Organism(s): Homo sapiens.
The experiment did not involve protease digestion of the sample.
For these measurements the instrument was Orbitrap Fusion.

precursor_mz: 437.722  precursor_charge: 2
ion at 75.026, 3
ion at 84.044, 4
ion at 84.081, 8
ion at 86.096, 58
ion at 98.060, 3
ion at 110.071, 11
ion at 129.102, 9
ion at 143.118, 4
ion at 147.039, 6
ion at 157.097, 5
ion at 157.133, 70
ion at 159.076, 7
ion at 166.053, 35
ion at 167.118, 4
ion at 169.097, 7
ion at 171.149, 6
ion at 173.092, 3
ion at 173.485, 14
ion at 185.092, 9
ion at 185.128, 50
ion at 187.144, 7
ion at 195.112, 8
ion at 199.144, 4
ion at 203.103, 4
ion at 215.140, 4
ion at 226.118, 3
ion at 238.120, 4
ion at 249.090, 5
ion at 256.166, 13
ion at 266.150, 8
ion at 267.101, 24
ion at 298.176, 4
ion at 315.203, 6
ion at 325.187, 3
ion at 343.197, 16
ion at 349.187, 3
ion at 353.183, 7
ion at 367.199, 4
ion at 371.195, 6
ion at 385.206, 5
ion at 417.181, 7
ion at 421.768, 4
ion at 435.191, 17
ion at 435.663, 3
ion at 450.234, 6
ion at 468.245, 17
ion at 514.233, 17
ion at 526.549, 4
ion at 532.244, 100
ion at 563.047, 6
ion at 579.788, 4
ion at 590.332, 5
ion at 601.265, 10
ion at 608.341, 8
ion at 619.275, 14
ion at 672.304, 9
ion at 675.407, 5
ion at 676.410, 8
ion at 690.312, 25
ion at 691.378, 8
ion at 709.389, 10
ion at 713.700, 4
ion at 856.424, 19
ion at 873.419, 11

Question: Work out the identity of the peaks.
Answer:
166.053  y(1) +M[Oxidation]
267.101  y(2) +T
435.191  y(4) +PA
532.244  y(5) +P
619.275  y(6) +S
690.312  y(7) +A
185.128  b(2) +AL
256.166  b(3) +A
343.197  b(4) +S
608.341  b(7) +PPA
709.389  b(8) +T
203.103  y(2)-CH4SO
249.090  y(2)-H2O
371.195  y(4)-CH4SO
417.181  y(4)-H2O
468.245  y(5)-CH4SO
514.233  y(5)-H2O
601.265  y(6)-H2O
672.304  y(7)-H2O
167.118  b(2)-H2O
325.187  b(4)-H2O
590.332  b(7)-H2O
691.378  b(8)-H2O
157.133  a(2)
315.203  a(4)
157.097  internal SP-CO
159.076  internal AS
169.097  internal PA
173.092  internal AT
185.092  internal SP
195.112  internal PP
266.150  internal PPA
353.183  internal ASPP
367.199  internal PPAT
86.096  imm(L/I)

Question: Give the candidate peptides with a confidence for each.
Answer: ALASPPATM[Oxidation]
Match confidence: confident

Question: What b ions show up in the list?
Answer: b2, b3, b4, b7 and b8.